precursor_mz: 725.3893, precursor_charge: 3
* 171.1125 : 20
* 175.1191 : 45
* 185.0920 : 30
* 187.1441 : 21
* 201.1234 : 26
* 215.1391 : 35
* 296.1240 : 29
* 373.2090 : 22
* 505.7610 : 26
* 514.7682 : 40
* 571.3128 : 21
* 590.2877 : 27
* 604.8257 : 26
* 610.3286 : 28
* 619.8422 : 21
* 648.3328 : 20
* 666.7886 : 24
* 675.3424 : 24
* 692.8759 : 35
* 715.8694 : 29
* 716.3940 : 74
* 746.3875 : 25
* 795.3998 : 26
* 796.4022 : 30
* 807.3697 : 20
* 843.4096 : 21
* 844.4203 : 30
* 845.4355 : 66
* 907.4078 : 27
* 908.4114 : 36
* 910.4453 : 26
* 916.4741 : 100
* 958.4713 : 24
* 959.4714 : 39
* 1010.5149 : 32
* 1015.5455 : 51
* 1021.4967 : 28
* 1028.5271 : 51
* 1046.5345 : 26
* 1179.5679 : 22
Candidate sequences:
1. ITINK[+58.0055]DTTTIVAEGNEVAVK (outside chance, 35%)
2. other (favoured, 65%)
Labelled peaks: 916.4741 -> y9, 716.3940 -> y7, 845.4355 -> y8, 1028.5271 -> b9-H2O, 1015.5455 -> y10, 514.7682 -> b9-H2O++, 215.1391 -> b2, 1046.5345 -> b9, 571.3128 -> b10-H2O++, 187.1441 -> a2

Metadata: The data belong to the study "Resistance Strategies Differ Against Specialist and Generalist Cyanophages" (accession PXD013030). Conditions of this sample: organism: Synechococcus; treatment: cyanophage infection. Protease used: trypsin. The spectra come from Q Exactive, and fragmentation was by HCD.